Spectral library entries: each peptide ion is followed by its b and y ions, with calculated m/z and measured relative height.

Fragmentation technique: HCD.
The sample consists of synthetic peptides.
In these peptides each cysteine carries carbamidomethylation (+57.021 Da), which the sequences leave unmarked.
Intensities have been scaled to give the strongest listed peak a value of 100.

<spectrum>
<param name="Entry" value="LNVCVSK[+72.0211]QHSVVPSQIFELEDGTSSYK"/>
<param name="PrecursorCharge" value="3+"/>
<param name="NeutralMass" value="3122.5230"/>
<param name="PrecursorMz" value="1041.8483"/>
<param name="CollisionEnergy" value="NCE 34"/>
<m_z>147.113 199.108 228.134 310.176 327.203 484.240 642.309 757.336 886.379 999.463 1128.505 1275.574 1700.801</m_z>
<RelativeIntensity>31.6 7.4 100.0 22.8 19.2 20.2 51.8 21.2 32.8 36.6 21.9 30.0 17.0</RelativeIntensity>
<ion>"y1" "y3^2+" "b2" "y2" "b3" "y4" "y6" "y7" "y8" "y9" "y10" "y11" "y15"</ion>
</spectrum>

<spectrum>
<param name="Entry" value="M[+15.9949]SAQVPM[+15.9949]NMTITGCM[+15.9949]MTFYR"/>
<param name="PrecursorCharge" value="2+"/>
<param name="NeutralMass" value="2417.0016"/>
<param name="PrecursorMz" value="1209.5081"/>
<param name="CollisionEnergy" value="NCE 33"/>
<m_z>175.119 235.075 306.112 434.170 485.251 533.239</m_z>
<RelativeIntensity>39.7 89.0 54.1 100.0 15.2 22.3</RelativeIntensity>
<ion>"y1" "b2" "b3" "b4" "y3" "b5"</ion>
</spectrum>

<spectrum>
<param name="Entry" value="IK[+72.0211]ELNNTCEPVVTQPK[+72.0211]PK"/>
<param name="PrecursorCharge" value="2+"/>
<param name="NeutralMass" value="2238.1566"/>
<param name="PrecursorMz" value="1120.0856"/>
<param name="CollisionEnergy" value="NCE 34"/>
<m_z>147.113 244.166 314.207 443.250 444.282 541.334 556.334 669.393 670.377 770.441 869.509 885.468 968.578 1065.630 1194.673</m_z>
<RelativeIntensity>6.8 39.0 72.5 87.4 7.4 100.0 10.3 10.0 3.8 32.1 17.3 4.0 2.7 62.5 11.0</RelativeIntensity>
<ion>"y1" "y2" "b2" "b3" "y3" "y4" "b4" "y5" "b5" "y6" "y7" "b7" "y8" "y9" "y10"</ion>
</spectrum>

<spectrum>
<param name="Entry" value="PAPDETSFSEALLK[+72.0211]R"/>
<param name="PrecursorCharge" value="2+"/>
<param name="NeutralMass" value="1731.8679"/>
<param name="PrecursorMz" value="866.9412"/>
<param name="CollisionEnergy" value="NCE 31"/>
<m_z>169.097 175.119 266.150 375.235 381.177 488.319 510.219 561.811 601.403 611.267 672.440 782.896 801.483 818.415 845.368 888.515 932.400 1035.583 1061.442 1122.615 1132.479 1223.663 1245.563 1352.706 1467.733 1564.785 1635.822</m_z>
<RelativeIntensity>73.6 52.6 4.9 18.8 13.5 28.3 8.7 0.4 23.8 5.7 45.7 64.9 33.0 16.1 2.2 100.0 0.5 45.4 0.5 72.9 5.1 61.1 2.6 24.7 42.1 47.2 2.1</RelativeIntensity>
<ion>"b2" "y1" "b3" "y2" "b4" "y3" "b5" "y9^2+" "y4" "b6" "y5" "y13^2+" "y6" "y14^2+" "b8" "y7" "b9" "y8" "b10" "y9" "b11" "y10" "b12" "y11" "y12" "y13" "y14"</ion>
</spectrum>

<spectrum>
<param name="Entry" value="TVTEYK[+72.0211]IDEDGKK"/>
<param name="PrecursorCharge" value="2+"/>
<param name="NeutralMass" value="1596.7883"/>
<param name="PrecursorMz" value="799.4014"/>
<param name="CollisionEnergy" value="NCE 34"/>
<m_z>147.113 201.123 302.171 332.229 447.256 576.299 584.298 594.277 691.326 804.410 1004.526 1167.589 1296.632 1397.679</m_z>
<RelativeIntensity>55.2 100.0 58.4 48.6 18.3 41.6 18.4 17.2 78.9 93.4 76.5 85.4 28.4 87.7</RelativeIntensity>
<ion>"y1" "b2" "b3" "y3" "y4" "y5" "y9^2+" "b5" "y6" "y7" "y8" "y9" "y10" "y11"</ion>
</spectrum>